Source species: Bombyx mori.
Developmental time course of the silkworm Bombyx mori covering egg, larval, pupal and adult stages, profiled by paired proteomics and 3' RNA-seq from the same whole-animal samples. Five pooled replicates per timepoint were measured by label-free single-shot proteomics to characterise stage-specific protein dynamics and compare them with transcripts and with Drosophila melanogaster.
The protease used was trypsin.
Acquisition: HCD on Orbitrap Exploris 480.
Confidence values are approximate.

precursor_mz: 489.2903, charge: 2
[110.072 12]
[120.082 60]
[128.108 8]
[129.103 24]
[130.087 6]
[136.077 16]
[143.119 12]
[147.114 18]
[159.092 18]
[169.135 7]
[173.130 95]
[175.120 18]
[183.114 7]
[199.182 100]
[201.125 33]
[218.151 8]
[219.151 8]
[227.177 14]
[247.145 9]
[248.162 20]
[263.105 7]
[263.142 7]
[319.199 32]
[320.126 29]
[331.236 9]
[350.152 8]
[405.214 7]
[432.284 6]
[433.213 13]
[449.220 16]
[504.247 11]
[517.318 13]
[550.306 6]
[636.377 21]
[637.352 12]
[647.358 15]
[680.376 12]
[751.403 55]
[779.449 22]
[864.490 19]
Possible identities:
1) IIDFGLATK - 0.99
Modifications: none
Chemical formula: C46H76N10O13
Monoisotopic mass: 976.5593 Da
Mass error: +6.9 ppm
Intensity explained: 52%
Bonds covered: 7 of 8
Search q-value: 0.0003
Annotation: 199.182 = a2 | 120.082 = immonium F | 751.403 = y7 | 319.199 = y3 | 320.126 = int DFG | 129.103 = y1-H2O | 636.377 = y6 | 248.162 = y2 | 864.490 = y8 | 147.114 = y1 | 227.177 = b2 | 433.213 = int IDFG | 263.105 = int DF | 130.087 = y1-NH3 | 432.284 = y4